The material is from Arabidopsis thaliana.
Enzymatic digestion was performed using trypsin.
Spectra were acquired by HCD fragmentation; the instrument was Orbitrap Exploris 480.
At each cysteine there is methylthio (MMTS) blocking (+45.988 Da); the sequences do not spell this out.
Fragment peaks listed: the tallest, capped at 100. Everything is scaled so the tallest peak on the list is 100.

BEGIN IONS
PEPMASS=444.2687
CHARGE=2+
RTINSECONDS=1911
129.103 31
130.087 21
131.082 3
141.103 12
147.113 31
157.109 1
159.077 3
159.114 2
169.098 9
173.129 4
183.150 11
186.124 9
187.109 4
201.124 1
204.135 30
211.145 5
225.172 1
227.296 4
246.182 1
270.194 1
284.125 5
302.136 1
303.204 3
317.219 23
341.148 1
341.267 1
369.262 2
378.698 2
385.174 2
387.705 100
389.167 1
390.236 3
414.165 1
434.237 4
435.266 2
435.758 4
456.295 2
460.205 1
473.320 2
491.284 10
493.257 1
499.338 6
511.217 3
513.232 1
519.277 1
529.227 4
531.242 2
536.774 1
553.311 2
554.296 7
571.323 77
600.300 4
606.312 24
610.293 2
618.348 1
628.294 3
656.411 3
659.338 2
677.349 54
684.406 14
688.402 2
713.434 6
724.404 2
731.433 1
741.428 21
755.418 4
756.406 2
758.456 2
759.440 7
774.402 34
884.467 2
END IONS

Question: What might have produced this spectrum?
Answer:
- RLVSDLGK | firm

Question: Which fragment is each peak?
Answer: 129.10 y1-H2O, 130.09 y1-NH3, 147.11 y1, 186.12 y2-H2O, 187.11 y2-NH3, 204.14 y2, 270.19 b2, 284.13 int. VSD-H2O, 302.14 int. VSD, 317.22 y3, 341.27 a3, 369.26 b3, 435.27 parent-H2O++, 435.76 parent-NH3++, 456.30 b4, 519.28 y5, 553.31 b5-H2O, 554.30 b5-NH3, 571.32 b5, 618.35 y6, 656.41 a6, 684.41 b6, 713.43 a7, 724.40 b7-NH3, 731.43 y7, 741.43 b7

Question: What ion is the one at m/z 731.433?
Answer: m/z 731.433 is assigned as y7, that is, the last 7 residues (LVSDLGK), charge 1+.

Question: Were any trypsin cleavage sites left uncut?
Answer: 1 missed: after R1.

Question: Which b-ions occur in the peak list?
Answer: b2, b3, b4, b5, b6 and b7.